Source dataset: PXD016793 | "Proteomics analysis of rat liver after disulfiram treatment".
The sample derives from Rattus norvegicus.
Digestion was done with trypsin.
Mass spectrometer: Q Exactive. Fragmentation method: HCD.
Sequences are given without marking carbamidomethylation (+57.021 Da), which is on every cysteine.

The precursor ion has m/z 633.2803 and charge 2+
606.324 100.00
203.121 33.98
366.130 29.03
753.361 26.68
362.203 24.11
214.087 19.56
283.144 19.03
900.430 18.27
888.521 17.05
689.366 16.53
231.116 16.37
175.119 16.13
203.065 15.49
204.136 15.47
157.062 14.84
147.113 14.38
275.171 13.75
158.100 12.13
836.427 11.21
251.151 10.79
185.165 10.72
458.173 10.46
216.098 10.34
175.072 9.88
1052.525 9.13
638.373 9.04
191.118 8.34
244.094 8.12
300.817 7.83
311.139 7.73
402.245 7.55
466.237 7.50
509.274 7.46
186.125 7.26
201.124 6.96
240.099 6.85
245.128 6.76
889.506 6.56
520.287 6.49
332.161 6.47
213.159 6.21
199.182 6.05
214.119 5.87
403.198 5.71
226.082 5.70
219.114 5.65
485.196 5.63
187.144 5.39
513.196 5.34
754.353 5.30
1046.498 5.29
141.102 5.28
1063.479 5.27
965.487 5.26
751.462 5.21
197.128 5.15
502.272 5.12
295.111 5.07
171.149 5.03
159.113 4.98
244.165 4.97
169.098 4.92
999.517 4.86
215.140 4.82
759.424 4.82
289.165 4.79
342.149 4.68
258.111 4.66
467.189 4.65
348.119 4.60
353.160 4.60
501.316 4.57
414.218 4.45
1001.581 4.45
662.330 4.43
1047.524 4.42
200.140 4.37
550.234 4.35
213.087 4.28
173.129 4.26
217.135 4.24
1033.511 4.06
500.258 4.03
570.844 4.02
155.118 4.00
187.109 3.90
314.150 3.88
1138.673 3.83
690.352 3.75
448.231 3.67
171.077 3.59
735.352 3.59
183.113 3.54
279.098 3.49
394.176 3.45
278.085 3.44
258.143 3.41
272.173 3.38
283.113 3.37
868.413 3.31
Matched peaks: 147.113: y1 | 204.136: y2 | 275.171: y3 | 362.203: y4 | 509.274: y5 | 606.324: y6 | 753.361: y7 | 900.430: y8 | 1063.479: y9 | 203.065: b2 | 366.130: b3 | 513.196: b4 | 186.125: y2-H2O | 187.109: y2-NH3 | 258.143: y3-NH3 | 689.366: y7-CH4SO | 735.352: y7-H2O | 836.427: y8-CH4SO | 348.119: b3-H2O | 175.072: a2 | 216.098: SAG internal | 314.150: PFS-H2O internal | 332.161: PFS internal | 403.198: PFSA internal | 458.173: YFM[+15.9949] internal
Proposed peptide: SDYFM[+15.9949]PFSAGK
Estimated confidence: 0.99
Close rivals: none found
Modifications: oxidation on M5; Calculated monoisotopic mass: 1264.5434 Da; Intensity explained: 42%; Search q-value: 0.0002